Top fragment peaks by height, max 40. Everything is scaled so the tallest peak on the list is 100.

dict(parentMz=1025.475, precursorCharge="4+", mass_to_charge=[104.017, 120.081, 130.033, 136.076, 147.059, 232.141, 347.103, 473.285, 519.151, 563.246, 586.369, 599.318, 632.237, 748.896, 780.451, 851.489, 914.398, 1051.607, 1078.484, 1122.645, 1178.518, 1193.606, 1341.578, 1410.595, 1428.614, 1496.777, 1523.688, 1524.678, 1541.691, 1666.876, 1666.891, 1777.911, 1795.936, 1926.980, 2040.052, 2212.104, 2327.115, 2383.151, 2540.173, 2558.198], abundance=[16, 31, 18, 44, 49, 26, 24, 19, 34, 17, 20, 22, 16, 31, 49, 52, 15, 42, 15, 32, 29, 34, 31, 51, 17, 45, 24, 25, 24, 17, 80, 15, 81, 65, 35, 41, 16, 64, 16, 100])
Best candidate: DSFNVVDHYTYSIC[+71.0371]GDGDLMEGISSEAASLAGHLQLGR
Estimated probability: 0.90
Organism: Bacillus subtilis | Observed mass: 4097.871 Da
Assigned peaks: 232.141 (y2) | 473.285 (y4) | 586.369 (y5) | 780.451 (y7) | 851.489 (y8) | 1051.607 (y10) | 1122.645 (y11) | 1496.777 (y15) | 748.896 (y15^2+) | 1666.891 (y17) | 1795.936 (y18) | 599.318 (y18^3+) | 1926.980 (y19) | 2040.052 (y20) | 2212.104 (y22) | 2327.115 (y23) | 2558.198 (y25) | 563.246 (b5) | 914.398 (b8) | 1178.518 (b10) | 1341.578 (b11) | 1428.614 (b12) | 1541.691 (b13) | 1777.911 (y18-18) | 2540.173 (y25-18) | 1410.595 (b12-18) | 1523.688 (b13-18) | 1524.678 (b13-17) | 347.103 (int. C[+71.0371]GD) | 120.081 (immonium F) | 136.076 (immonium Y)

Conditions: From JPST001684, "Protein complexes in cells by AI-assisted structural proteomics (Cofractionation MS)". The material is from Bacillus subtilis subsp. subtilis str. 168. Recorded for this sample: strain: 168. The proteins were cleaved with trypsin. Acquisition was done on Q Exactive.